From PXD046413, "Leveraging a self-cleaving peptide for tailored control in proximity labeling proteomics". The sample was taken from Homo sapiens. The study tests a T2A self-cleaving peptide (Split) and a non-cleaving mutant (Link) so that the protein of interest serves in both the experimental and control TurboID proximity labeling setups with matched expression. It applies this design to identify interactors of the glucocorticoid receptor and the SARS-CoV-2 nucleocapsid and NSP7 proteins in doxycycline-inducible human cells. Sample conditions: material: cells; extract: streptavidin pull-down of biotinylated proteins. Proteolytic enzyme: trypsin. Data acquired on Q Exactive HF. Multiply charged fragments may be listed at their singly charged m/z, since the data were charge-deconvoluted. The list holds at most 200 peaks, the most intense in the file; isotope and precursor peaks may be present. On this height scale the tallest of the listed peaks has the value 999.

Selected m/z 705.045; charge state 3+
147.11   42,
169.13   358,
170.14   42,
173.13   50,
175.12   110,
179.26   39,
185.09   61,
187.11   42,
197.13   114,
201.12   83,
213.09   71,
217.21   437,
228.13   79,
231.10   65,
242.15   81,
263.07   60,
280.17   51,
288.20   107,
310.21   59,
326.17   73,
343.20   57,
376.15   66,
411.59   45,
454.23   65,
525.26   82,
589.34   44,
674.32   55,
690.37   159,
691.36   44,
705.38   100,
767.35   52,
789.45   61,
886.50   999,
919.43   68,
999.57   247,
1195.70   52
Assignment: ETLQALDM[Oxidation]PVLPVTATEIR
Confidence: confident
Modifications: oxidation on M8 | Molecular formula: C92H157N23O31S | Theoretical neutral mass: 2112.1137 Da | Bond coverage: 9 of 18 | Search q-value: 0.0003 | Source protein: Twinkle mtDNA helicase (TWNK, Q96RR1) | Residues: 43-61 | Protein's organism: Homo sapiens | Precursor neutral mass: 2112.113 Da
Peak labels:
169.13,int. PV-CO
170.14,int. PV-CO M+1
173.13,int. VT-CO
175.12,y(1)
197.13,int. PV
201.12,int. VT
213.09,b(2)-H2O
231.10,b(2)
242.15,int. LQ
263.07,int. DM[Oxidation]
288.20,y(2)
310.21,int. PVL
326.17,b(3)-H2O
343.20,int. TLQ
376.15,int. LDM[Oxidation]
454.23,b(4)-H2O
525.26,b(5)-H2O
589.34,y(5)
690.37,y(6)
789.45,y(7)
886.50,y(8)
999.57,y(9)
1195.70,y(11)